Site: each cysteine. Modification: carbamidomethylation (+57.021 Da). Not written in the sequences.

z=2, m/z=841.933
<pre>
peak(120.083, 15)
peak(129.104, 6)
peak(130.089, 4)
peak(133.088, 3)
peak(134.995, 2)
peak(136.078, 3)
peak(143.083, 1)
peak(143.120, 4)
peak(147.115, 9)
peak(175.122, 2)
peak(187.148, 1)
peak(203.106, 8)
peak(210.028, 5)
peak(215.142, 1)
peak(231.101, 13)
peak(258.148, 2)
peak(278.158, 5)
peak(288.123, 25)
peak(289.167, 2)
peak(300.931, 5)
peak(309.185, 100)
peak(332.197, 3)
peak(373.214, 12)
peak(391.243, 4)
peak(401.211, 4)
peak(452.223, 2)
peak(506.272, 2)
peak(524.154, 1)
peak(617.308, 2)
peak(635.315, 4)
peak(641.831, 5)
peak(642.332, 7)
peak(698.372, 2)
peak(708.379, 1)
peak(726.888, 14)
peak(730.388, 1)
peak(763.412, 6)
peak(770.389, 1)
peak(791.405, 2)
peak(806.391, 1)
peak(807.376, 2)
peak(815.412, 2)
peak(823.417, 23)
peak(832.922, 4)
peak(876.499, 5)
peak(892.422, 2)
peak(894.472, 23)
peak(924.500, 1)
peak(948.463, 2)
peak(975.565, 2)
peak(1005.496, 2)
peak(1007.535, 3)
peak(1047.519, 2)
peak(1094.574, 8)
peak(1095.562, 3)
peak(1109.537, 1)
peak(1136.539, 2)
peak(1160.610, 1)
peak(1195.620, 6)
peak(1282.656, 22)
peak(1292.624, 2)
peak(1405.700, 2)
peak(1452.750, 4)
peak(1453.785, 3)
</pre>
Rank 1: TEGISTSMIKEDLMK
Confidence: 0.99
Competing matches: none
Formula: C70H123N17O26S2; Monoisotopic mass: 1681.8267 Da; Intensity explained: 45%; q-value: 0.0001; From protein: Glycerol-3-phosphate cytidylyltransferase (tagD, A0A1D2L505); Protein positions: 114-128; Species: Brochothrix thermosphacta
Ion assignments:
- y1-H2O+, 129.104
- y1-NH3+, 130.089
- y1+, 147.115
- a2+, 203.106
- b2+, 231.101
- KE internal, 258.148
- y2+, 278.158
- b3+, 288.123
- a4+, 373.214
- y3+, 391.243
- b4+, 401.211
- y4+, 506.272
- y5-H2O+, 617.308
- y5+, 635.315
- y11++, 641.831
- y11++ iso1, 642.332
- y12++, 698.372
- y13++, 726.888
- y6+, 763.412
- y14++, 791.405
- p-H2O++, 832.922
- y7+, 876.499
- y8+, 1007.535
- y9+, 1094.574
- y10+, 1195.620
- y11+, 1282.656
- b12+, 1292.624
- b13+, 1405.700

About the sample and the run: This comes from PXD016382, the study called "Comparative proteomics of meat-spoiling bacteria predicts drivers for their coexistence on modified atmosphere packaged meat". Digestion enzyme: trypsin. The peptide ions were fragmented by HCD; the mass spectrometer was Q Exactive HF-X.